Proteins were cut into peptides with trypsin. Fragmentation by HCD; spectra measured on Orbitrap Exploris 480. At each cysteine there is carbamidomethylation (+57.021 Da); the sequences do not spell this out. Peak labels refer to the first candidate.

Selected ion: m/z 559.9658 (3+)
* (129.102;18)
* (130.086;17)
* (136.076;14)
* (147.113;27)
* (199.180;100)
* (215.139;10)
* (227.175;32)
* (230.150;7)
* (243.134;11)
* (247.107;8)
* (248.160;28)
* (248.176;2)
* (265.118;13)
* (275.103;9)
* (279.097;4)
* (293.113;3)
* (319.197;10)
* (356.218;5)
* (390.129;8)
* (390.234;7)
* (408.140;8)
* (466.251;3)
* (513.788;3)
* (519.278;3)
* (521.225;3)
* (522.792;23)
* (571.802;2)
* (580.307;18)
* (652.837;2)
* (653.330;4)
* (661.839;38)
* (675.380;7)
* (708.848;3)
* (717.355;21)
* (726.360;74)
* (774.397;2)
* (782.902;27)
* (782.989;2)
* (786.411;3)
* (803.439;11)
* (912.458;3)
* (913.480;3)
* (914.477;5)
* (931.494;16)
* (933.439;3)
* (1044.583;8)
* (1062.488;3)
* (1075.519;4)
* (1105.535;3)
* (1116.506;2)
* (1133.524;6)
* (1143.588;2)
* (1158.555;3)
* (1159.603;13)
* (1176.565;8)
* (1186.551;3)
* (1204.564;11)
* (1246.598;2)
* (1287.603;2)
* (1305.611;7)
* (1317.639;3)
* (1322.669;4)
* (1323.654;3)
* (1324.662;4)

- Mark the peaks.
  129.10 → y1-H2O
130.09 → y1-NH3
136.08 → Y immonium
147.11 → y1
199.18 → a2
215.14 → internal LE-CO
227.18 → b2
230.15 → y2-H2O
243.13 → internal LE
248.16 → y2
265.12 → internal EY-CO
275.10 → internal EY-H2O
279.10 → internal YD
293.11 → internal EY
319.20 → y3
356.22 → b3
390.13 → internal EYD-H2O
390.23 → y4
408.14 → internal EYD
466.25 → y8++
513.79 → y9-H2O++
519.28 → b4
521.23 → internal LEYD
522.79 → y9++
580.31 → b9++
652.84 → y11-H2O++
653.33 → y11-NH3++
661.84 → y11++
675.38 → y6
717.36 → y12-H2O++
726.36 → y12++
782.90 → y13++
786.41 → y7-NH3
803.44 → y7
913.48 → y8-H2O
914.48 → y8-NH3
931.49 → y8
1044.58 → y9
1159.60 → b9
1322.67 → y11

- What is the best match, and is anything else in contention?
  LLEYDLQQREAATK (confident, 99%)

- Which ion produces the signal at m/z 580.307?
  The peak at m/z 580.307 is assigned to b9++, which represents the first 9 residues (LLEYDLQQR), charge 2+.

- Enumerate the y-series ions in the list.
  y1, y2, y3, y4, y6, y7, y8, y9, y11, y12 and y13.